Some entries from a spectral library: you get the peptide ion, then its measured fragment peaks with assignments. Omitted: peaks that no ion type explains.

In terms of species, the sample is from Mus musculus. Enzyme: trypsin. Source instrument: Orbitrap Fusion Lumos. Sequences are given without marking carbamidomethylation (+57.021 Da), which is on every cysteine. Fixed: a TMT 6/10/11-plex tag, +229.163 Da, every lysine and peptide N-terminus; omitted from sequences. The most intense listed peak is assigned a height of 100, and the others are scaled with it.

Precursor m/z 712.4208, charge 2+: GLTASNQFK
120.08 4 imm(F)
230.17 100 tag ion
259.20 10 a1
287.19 34 b1
372.28 25 a2
376.28 33 y1
400.28 26 b2
473.33 9 a3
483.31 3 b3-H2O
501.32 28 b3
523.34 23 y2
544.37 7 a4
554.35 4 b4-H2O
572.36 23 b4
631.40 4 a5
634.38 6 y3-NH3
651.40 11 y3
659.39 16 b5
703.41 4 parent-H2O²⁺
703.91 5 parent-NH3²⁺
745.44 5 a6
765.45 12 y4
773.44 19 b6
852.48 19 y5
873.50 9 a7
901.49 19 b7
923.51 12 y6
1020.57 7 a8
1024.56 12 y7
1048.56 8 b8
1137.65 3 y8
Probability: 0.99

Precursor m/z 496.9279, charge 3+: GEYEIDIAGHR
136.08 25 imm(Y)
156.59 2 y2²⁺
158.09 7 y1-NH3
167.09 5 int. GH-CO
175.12 45 y1
185.10 5 y3²⁺
195.09 11 int. GH
201.12 16 int. ID-CO
220.62 3 y4²⁺
229.12 7 int. ID
230.17 10 tag ion
266.13 9 int. AGH
287.19 7 b1
295.15 9 y2-NH3
312.18 7 y2
352.17 9 y3-NH3
369.20 30 y3
379.21 3 int. IAGH
388.24 16 a2
416.24 69 b2
423.21 12 y4-NH3
440.24 62 y4
536.30 3 y5-NH3
551.30 24 a3
553.32 32 y5
579.30 59 b3
651.32 4 y6-NH3
668.35 41 y6
680.35 38 a4
708.34 100 b4
781.43 8 y7
793.43 2 a5
821.43 5 b5
918.44 4 b6-H2O
936.45 40 b6
Probability: 0.99